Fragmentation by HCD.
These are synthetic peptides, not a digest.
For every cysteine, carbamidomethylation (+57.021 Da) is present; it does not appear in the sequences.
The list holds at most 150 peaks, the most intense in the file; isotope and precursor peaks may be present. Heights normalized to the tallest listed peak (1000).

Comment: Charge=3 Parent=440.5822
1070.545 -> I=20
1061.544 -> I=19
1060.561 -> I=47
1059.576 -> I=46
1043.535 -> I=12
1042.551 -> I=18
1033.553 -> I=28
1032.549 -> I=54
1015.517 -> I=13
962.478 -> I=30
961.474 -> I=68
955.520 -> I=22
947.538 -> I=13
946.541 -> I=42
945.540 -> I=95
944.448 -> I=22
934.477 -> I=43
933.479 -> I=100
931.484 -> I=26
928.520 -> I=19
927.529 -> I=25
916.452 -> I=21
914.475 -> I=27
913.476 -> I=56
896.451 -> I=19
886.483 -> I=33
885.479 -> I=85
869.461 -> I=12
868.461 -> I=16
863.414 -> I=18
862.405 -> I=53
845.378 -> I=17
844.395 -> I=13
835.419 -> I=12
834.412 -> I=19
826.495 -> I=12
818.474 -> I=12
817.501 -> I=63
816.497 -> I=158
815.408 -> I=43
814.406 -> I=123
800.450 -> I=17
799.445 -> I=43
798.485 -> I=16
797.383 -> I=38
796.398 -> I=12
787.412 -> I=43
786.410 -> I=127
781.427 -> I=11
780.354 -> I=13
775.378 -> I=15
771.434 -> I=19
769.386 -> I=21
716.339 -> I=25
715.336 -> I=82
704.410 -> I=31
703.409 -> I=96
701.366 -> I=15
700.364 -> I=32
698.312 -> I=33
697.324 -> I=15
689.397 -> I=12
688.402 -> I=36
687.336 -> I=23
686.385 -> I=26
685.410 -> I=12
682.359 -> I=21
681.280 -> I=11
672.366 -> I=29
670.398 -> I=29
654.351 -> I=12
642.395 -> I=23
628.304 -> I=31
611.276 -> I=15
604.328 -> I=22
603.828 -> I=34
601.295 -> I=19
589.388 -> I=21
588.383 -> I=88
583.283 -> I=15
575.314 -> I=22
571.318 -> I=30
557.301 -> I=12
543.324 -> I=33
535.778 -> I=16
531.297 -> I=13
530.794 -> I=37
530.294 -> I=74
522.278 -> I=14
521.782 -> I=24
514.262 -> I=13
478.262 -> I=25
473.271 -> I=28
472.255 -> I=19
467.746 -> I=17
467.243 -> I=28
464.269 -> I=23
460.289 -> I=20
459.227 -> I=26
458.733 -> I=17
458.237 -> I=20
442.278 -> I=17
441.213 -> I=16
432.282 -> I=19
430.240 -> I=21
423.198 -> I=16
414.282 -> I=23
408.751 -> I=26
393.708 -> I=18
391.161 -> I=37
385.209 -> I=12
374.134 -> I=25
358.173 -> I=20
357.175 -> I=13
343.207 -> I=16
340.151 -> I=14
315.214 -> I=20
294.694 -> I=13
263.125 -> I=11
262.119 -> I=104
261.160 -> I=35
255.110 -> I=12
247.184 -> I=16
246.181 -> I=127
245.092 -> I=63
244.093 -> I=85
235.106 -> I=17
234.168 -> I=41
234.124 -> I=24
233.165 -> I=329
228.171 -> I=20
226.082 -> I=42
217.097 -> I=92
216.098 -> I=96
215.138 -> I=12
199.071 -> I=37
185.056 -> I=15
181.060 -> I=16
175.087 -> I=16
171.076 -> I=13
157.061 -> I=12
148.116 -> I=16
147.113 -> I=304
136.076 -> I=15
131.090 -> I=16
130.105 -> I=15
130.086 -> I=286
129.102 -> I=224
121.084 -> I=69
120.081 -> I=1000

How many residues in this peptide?
11 residues.

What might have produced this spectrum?
LFNELDRSVVK (confidence 0.99)

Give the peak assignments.
* 120.08 = immonium F
* 121.08 = immonium F iso1
* 129.10 = y1-H2O
* 130.09 = y1-NH3
* 130.11 = y1-H2O iso1
* 131.09 = y1-NH3 iso1
* 147.11 = y1
* 148.12 = y1 iso1
* 216.10 = int NE-CO
* 226.08 = int NE-H2O
* 228.17 = y2-H2O
* 233.17 = a2
* 234.12 = int FN-CO
* 234.17 = a2 iso1
* 244.09 = int NE
* 246.18 = y2
* 247.18 = y2 iso1
* 261.16 = b2
* 262.12 = int FN
* 294.69 = y5^2
* 343.21 = y6-H2O^2
* 357.18 = int NEL
* 358.17 = b3-NH3
* 391.16 = int FNE
* 408.75 = y7^2
* 432.28 = y4
* 442.28 = int RSVV
* 458.24 = int DRSV
* 464.27 = y8-H2O^2
* 472.26 = int LDRS
* 473.27 = y8^2
* 514.26 = int ELDR
* 521.78 = y9-NH3^2
* 530.29 = y9^2
* 530.79 = y9^2 iso1
* 531.30 = y9^2 iso2
* 588.38 = y5
* 589.39 = y5 iso1
* 603.83 = y10^2
* 604.33 = y10^2 iso1
* 686.39 = y6-NH3
* 703.41 = y6
* 704.41 = y6 iso1
* 715.34 = b6-NH3
* 716.34 = b6-NH3 iso1
* 798.49 = y7-H2O
* 816.50 = y7
* 817.50 = y7 iso1
* 927.53 = y8-H2O
* 945.54 = y8
* 946.54 = y8 iso1
* 947.54 = y8 iso2
* 1042.55 = y9-NH3
* 1059.58 = y9

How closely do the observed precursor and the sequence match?
A theoretical m/z of 440.5821 puts the error at +0.2 ppm.

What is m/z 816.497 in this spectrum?
m/z 816.497 is assigned as y7, that is, the last 7 residues (LDRSVVK), charge 1+.

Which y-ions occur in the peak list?
y1, y2, y4, y5, y6, y7, y8, y9 and y10.